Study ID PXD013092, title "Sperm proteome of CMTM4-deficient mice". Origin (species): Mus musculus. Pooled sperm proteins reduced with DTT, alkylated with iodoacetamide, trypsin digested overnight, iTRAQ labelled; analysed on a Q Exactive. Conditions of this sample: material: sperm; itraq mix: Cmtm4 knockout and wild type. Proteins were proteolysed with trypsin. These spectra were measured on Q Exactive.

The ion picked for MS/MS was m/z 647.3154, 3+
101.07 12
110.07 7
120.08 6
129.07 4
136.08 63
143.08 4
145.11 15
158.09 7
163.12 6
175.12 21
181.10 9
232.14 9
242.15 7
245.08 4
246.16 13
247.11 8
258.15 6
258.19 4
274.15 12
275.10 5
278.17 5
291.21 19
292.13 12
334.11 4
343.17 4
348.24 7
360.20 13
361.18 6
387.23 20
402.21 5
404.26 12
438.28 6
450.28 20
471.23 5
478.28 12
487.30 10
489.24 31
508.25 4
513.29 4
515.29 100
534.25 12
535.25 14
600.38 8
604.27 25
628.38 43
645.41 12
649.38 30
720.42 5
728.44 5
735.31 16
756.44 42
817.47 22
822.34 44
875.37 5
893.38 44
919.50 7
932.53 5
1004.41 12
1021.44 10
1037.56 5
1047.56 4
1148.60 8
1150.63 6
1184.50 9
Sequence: [iTRAQ4plex]-ELQLQYQASMDEQGR
Estimated confidence: secure
PTMs: an iTRAQ 4-plex tag on the N-terminus | Molecular formula: C78[13C]3H130N23[15N]O29S | Theoretical neutral mass: 1938.9227 Da | Precursor mass error: +0.8 ppm | Backbone bonds with an ion: 14 of 14 | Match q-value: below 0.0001 | Organism: Mus musculus | Measured neutral mass: 1938.924 Da | Order taken from the database: none
Peak annotations:
101.07 12 imm. Q
110.07 7 none
120.08 6 none
129.07 4 none
136.08 63 imm. Y
143.08 4 none
145.11 15 tag ion
158.09 7 y1-NH3
163.12 6 none
175.12 21 y1
181.10 9 none
232.14 9 y2
242.15 7 internal LQ
245.08 4 internal DE
246.16 13 a1
247.11 8 none
258.15 6 none
258.19 4 none
274.15 12 b1
275.10 5 none
278.17 5 none
291.21 19 none
292.13 12 internal QY
334.11 4 internal SMD
343.17 4 y3-NH3
348.24 7 none
360.20 13 y3
361.18 6 none
387.23 20 b2
402.21 5 none
404.26 12 none
438.28 6 none
450.28 20 none
471.23 5 y4-H2O
478.28 12 none
487.30 10 a3
489.24 31 y4
508.25 4 none
513.29 4 none
515.29 100 b3
534.25 12 none
535.25 14 none
600.38 8 a4
604.27 25 y5
628.38 43 b4
645.41 12 none
649.38 30 none
720.42 5 none
728.44 5 a5
735.31 16 y6
756.44 42 b5
817.47 22 none
822.34 44 y7
875.37 5 y8-H2O
893.38 44 y8
919.50 7 b6
932.53 5 none
1004.41 12 y9-NH3
1021.44 10 y9
1037.56 5 none
1047.56 4 b7
1148.60 8 none
1150.63 6 none
1184.50 9 y10